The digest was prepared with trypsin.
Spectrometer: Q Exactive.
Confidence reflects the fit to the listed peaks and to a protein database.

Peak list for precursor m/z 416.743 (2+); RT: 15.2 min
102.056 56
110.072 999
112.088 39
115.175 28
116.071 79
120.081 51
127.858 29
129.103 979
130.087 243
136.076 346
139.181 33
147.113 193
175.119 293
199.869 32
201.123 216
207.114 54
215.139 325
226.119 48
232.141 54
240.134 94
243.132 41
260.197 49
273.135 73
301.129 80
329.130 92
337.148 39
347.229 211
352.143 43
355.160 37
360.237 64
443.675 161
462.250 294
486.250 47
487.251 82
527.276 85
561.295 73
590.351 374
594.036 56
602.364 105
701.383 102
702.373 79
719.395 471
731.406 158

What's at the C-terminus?
K, that is, lysine.

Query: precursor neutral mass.
Applying (m/z − 1.00728) × 2 yields 831.471 Da.

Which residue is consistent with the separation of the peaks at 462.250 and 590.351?
Gap 128.101: lysine (K), residue mass 128.095.

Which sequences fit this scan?
1. IEKDSLK (firm, 98%)

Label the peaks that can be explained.
imm. E = 102.056, y1-H2O = 129.103, y1-NH3 = 130.087, y1 = 147.113, a2 = 215.139, b2 = 243.132, y2 = 260.197, y3 = 347.229, y4 = 462.250, b4 = 486.250, y5 = 590.351, y6-H2O = 701.383, y6-NH3 = 702.373, y6 = 719.395